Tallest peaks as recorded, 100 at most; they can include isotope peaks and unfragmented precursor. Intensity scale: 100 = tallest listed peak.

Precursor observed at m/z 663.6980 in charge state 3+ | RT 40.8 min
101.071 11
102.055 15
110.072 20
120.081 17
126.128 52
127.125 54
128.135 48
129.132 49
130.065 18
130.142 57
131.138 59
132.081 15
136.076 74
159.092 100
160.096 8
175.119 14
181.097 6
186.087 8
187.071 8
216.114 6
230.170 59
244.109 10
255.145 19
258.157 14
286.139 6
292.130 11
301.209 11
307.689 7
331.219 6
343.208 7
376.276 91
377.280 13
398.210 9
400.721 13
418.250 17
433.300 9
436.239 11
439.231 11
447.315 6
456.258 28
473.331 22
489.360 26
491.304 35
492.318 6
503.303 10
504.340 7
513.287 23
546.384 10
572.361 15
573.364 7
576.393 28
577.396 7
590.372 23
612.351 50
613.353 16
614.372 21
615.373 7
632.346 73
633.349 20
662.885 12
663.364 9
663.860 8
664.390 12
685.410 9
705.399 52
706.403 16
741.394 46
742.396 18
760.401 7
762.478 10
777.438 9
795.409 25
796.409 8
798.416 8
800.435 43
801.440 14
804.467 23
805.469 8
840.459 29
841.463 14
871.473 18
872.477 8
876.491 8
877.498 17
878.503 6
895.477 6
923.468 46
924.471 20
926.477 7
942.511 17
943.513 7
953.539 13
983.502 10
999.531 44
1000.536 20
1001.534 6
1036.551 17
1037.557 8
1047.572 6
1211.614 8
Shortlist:
1. [TMT6plex]-TSPVADAAGWVDVDK[TMT6plex] (confidence 0.99)
Mods: a TMT 6/10/11-plex tag on the N-terminus and a TMT 6/10/11-plex tag on K15
Molecular formula: C83[13C]8H143N19[15N]2O28
Calculated mass: 1988.0621 Da
Matched intensity: 49%
Backbone bonds with an ion: 13 of 14
Neutral mass: 1988.072 Da
Ions assigned: 126.13 is reporter ion, 127.13 is reporter ion, 128.14 is reporter ion, 129.13 is reporter ion, 130.14 is reporter ion, 131.14 is reporter ion, 159.09 is immonium W, 160.10 is immonium W isotope, 230.17 is tag ion, 286.14 is int(VAD), 331.22 is b1, 376.28 is y1, 377.28 is y1 isotope, 418.25 is b2, 491.30 is y2, 572.36 is y3-H2O, 573.36 is y3-H2O isotope, 590.37 is y3, 614.37 is b4, 615.37 is b4 isotope, 685.41 is b5, 705.40 is y4, 706.40 is y4 isotope, 800.44 is b6, 801.44 is b6 isotope, 804.47 is y5, 805.47 is y5 isotope, 871.47 is b7, 872.48 is b7 isotope, 942.51 is b8, 943.51 is b8 isotope, 999.53 is b9, 1000.54 is b9 isotope, 1001.53 is b9 2nd isotope, 1047.57 is y7

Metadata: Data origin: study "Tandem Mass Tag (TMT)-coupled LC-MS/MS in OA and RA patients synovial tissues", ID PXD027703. The sample originates from Homo sapiens. Quantitative proteomics comparing synovial tissue from rheumatoid arthritis and osteoarthritis patients undergoing joint replacement. Patient samples were pooled into three groups per disease, TMT-labelled, combined into one multiplex and fractionated by high pH reversed phase; each run is one fraction of the mixed sample. Recorded for this sample: run type: fraction series; material: synovial tissue; mixed groups: rheumatoid arthritis pools and osteoarthritis pools; extract: high pH reversed-phase peptide fraction. Cleavage enzyme: trypsin. Run on Q Exactive, fragmented with HCD.